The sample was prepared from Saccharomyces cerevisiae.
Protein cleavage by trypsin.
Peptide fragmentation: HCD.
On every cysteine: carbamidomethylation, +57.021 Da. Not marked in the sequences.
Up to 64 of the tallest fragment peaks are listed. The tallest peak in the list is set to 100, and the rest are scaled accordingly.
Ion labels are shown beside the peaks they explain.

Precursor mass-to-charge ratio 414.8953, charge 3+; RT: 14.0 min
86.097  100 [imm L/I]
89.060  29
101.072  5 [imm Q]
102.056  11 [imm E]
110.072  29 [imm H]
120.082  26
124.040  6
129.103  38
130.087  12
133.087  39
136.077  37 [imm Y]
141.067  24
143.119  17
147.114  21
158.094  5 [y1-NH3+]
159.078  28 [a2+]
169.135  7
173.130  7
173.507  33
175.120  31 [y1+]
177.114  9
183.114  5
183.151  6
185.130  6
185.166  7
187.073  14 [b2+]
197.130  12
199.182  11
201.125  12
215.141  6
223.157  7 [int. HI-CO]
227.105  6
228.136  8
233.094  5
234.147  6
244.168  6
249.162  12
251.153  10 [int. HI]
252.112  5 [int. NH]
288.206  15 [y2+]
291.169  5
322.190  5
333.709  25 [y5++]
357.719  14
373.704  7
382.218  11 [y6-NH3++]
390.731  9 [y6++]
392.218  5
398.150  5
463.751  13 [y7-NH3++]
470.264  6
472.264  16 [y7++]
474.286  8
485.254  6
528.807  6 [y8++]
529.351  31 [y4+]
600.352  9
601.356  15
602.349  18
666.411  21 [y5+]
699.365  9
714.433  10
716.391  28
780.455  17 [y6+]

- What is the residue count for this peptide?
  10 residues.

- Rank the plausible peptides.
  GEIYNHIQLR
Chance of being right: 99%

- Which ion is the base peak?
  Ion imm L/I is the peak at m/z 86.097: the immonium ion of leucine or isoleucine.

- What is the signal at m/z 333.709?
  Peak at m/z 333.709, assigned y5++: the last 5 residues (HIQLR), charge 2+.